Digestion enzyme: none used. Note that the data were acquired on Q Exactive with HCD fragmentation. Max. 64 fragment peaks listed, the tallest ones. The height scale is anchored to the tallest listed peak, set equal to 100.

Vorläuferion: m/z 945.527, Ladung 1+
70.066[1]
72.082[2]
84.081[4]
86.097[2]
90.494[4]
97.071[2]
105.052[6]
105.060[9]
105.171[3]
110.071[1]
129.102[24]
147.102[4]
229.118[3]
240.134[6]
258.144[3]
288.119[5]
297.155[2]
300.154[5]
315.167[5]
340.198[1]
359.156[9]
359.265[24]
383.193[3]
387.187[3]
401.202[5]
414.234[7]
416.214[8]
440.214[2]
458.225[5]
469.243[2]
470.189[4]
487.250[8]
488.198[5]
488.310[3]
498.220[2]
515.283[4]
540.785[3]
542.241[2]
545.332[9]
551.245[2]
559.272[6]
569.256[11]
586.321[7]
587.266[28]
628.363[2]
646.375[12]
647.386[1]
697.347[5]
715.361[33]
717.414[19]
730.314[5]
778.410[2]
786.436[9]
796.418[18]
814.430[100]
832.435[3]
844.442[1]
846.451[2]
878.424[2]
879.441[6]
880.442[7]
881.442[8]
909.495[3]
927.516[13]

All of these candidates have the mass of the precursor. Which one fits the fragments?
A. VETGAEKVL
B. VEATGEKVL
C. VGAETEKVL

Candidate B, VEATGEKVL.

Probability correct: 99%
Peak assignments: immonium V 72.082; immonium K-NH3 84.081; immonium L/I 86.097; b(2)+ 229.118; int(EK-H2O) 240.134; int(EK) 258.144; int(TGE) 288.119; int(GEK-H2O) 297.155; b(3)+ 300.154; int(GEK) 315.167; int(EATG) 359.156; y(3)+ 359.265; b(4)-H2O+ 383.193; b(4)+ 401.202; int(GEKV) 414.234; int(TGEK) 416.214; b(5)-H2O+ 440.214; b(5)+ 458.225; y(4)+ 488.310; y(5)+ 545.332; a(6)+ 559.272; b(6)-H2O+ 569.256; b(6)+ 587.266; y(6)-H2O+ 628.363; y(6)+ 646.375; b(7)-H2O+ 697.347; b(7)+ 715.361; y(7)+ 717.414; a(8)+ 786.436; b(8)-H2O+ 796.418; b(8)+ 814.430; y(8)+ 846.451; prec-H2O+ 927.516